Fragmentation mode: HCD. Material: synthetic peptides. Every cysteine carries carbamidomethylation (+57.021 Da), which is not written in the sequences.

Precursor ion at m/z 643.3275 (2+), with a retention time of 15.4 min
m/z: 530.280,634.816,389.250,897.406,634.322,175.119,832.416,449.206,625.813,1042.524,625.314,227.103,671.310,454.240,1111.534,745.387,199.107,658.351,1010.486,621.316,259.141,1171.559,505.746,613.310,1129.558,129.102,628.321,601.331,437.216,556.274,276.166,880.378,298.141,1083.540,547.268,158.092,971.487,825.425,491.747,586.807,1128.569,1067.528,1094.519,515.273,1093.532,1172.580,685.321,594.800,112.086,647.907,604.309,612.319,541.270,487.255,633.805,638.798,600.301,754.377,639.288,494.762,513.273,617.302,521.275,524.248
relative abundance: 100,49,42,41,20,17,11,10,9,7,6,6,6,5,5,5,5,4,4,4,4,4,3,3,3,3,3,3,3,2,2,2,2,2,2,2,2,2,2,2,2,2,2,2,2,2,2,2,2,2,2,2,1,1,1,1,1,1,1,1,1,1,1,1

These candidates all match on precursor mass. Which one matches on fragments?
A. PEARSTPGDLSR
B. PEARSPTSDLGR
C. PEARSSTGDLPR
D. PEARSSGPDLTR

Candidate D, PEARSSGPDLTR. Ion matches (b and y): 12 for A, 12 for B, 13 for C and 21 for D.

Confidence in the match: secure, 99%
Annotated peaks: 112.086 R-17 immonium, 158.092 y1-17, 175.119 y1, 199.107 a2, 227.103 b2, 259.141 y2-17, 276.166 y2, 298.141 b3, 389.250 y3, 437.216 b4-17, 449.206 b9^2, 454.240 b4, 487.255 y4-17, 494.762 y9^2, 505.746 b10^2, 521.275 y10-18^2, 524.248 b5-17, 530.280 y10^2, 541.270 b5, 547.268 b11-18^2, 556.274 b11^2, 594.800 y11^2, 601.331 y5, 634.322 prec-18^2, 634.816 prec-17^2, 658.351 y6, 685.321 b7, 745.387 y7, 832.416 y8, 880.378 b9-17, 897.406 b9, 971.487 y9-17, 1010.486 b10, 1042.524 y10-17, 1083.540 a11, 1093.532 b11-18, 1094.519 b11-17, 1111.534 b11, 1171.559 y11-17